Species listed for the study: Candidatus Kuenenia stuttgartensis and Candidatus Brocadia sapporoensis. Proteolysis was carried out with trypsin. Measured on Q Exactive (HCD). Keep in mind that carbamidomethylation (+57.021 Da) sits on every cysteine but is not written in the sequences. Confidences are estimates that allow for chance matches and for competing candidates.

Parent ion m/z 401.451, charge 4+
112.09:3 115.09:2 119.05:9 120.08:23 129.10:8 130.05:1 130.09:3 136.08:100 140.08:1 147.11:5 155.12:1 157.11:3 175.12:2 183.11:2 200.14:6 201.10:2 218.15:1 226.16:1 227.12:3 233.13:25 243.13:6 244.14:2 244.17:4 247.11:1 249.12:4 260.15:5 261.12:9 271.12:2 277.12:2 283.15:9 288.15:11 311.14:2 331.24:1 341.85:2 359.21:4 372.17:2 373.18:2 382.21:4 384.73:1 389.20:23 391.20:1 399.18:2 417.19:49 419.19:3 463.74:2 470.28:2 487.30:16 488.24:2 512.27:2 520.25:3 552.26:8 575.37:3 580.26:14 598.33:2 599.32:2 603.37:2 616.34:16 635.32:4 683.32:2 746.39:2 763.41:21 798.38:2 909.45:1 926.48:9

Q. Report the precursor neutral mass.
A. Neutral mass: 1601.775 Da; formula: (m/z − 1.00728) × 4.

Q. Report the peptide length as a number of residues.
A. 12 residues long.

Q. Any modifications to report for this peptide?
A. Negative.

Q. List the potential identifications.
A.
1) RMEYPYFESRPK - 0.99

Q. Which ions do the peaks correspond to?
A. 112.09: imm R-NH3; 120.08: imm F; 129.10: y_1-H2O; 130.09: y_1-NH3; 136.08: imm Y; 147.11: y_1; 226.16: y_2-H2O; 233.13: internal YP-CO; 244.14: internal SR; 244.17: y_2; 249.12: internal FE-CO; 260.15: a_2; 261.12: internal YP; 271.12: b_2-NH3; 277.12: internal FE; 283.15: internal YF-CO; 288.15: b_2; 311.14: internal YF; 341.85: y_8^3+; 373.18: internal ESR; 382.21: y_6^2+; 389.20: a_3; 399.18: b_3-H2O; 417.19: b_3; 463.74: y_7^2+; 487.30: y_4; 512.27: y_8^2+; 520.25: internal FESR; 552.26: a_4; 580.26: b_4; 598.33: y_5-H2O; 599.32: y_5-NH3; 616.34: y_5; 746.39: y_6-NH3; 763.41: y_6; 909.45: y_7-NH3; 926.48: y_7

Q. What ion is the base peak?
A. At m/z 136.08: imm Y, corresponding to the immonium ion of tyrosine.

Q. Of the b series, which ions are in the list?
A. b2, b3 and b4.

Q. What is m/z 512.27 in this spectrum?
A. The peak at m/z 512.27 is assigned to y_8^2+, which represents the last 8 residues (PYFESRPK), charge 2+.

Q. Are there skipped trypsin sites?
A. Missed cleavage count: 1; located after R1.